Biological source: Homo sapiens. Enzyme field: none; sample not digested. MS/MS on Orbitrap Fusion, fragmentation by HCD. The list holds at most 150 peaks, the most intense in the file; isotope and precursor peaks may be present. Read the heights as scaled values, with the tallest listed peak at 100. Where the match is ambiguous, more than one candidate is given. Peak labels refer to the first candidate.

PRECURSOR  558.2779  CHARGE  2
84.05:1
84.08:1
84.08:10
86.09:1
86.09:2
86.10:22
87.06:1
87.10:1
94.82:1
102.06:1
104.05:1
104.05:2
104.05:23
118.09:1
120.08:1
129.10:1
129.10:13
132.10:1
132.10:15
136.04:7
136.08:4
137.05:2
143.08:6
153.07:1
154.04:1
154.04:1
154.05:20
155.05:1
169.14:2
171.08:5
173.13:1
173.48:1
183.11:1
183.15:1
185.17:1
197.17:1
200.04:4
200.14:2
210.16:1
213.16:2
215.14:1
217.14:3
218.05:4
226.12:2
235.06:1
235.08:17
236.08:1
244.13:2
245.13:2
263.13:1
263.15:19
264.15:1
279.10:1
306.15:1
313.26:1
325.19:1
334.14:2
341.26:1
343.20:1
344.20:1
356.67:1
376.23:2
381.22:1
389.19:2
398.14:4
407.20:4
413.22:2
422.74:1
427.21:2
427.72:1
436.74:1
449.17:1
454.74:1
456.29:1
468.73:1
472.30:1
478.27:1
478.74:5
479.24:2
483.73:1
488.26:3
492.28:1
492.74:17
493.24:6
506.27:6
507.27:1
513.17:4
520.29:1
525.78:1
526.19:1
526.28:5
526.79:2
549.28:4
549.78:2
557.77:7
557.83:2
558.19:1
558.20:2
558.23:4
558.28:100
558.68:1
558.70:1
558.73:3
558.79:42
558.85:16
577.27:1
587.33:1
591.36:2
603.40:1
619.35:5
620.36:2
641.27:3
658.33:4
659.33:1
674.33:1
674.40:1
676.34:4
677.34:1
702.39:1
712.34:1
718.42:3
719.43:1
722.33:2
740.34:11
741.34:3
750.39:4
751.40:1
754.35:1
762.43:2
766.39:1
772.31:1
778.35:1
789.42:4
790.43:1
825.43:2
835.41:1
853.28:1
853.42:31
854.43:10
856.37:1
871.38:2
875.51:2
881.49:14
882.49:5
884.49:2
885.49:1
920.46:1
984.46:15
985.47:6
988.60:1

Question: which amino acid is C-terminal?
Leucine or isoleucine, i.e. L/I.

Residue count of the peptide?
Residues: 9.

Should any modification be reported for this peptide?
Reportable modification: yes; oxidation on M2.

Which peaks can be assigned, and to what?
132.10 -> y1 +L, 263.15 -> y2 +M, 376.23 -> y3 +L, 603.40 -> y5 +KV, 718.42 -> y6 +D, 881.49 -> y7 +Y, 235.08 -> b2 +SM[+15.9949], 398.14 -> b3 +Y, 513.17 -> b4 +D, 641.27 -> b5 +K, 740.34 -> b6 +V, 853.42 -> b7 +L, 427.21 -> b7^2, 984.46 -> b8 +M, 492.74 -> b8^2, 245.13 -> y2-H2O, 171.08 -> b2-CH4SO, 334.14 -> b3-CH4SO, 449.17 -> b4-CH4SO, 577.27 -> b5-CH4SO, 676.34 -> b6-CH4SO, 722.33 -> b6-H2O, 789.42 -> b7-CH4SO, 835.41 -> b7-H2O, 920.46 -> b8-CH4SO, 483.73 -> b8-H2O^2, 712.34 -> a6, 825.43 -> a7, 526.28 -> prec-CH4SO^2, 549.28 -> prec-H2O^2, 558.28 -> prec^2, 185.17 -> int VL-CO, 213.16 -> int VL, 244.13 -> int DK, 279.10 -> int YD, 341.26 -> int KVL, 343.20 -> int DKV, 344.20 -> int VLM, 407.20 -> int YDK, 456.29 -> int DKVL, 472.30 -> int KVLM, 506.27 -> int YDKV, 84.08 -> immonium K-NH3, 86.10 -> immonium L/I, 104.05 -> immonium M, 136.08 -> immonium Y, 87.10 -> immonium L/I M+1, 236.08 -> b2 M+1, 264.15 -> y2 M+1, 427.72 -> b7^2 M+1, 493.24 -> b8^2 M+1, 507.27 -> int YDKV M+1, 526.79 -> prec-CH4SO^2 M+1, 549.78 -> prec-H2O^2 M+1, 677.34 -> b6-CH4SO M+1, 719.43 -> y6 M+1, 741.34 -> b6 M+1, 790.43 -> b7-CH4SO M+1, 854.43 -> b7 M+1, 882.49 -> y7 M+1, 985.47 -> b8 M+1

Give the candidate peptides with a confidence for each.
SM[+15.9949]YDKVLML [almost certain]

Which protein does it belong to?
General transcription factor 3C polypeptide 5 (GTF3C5, Q9Y5Q8), residues 144 to 152.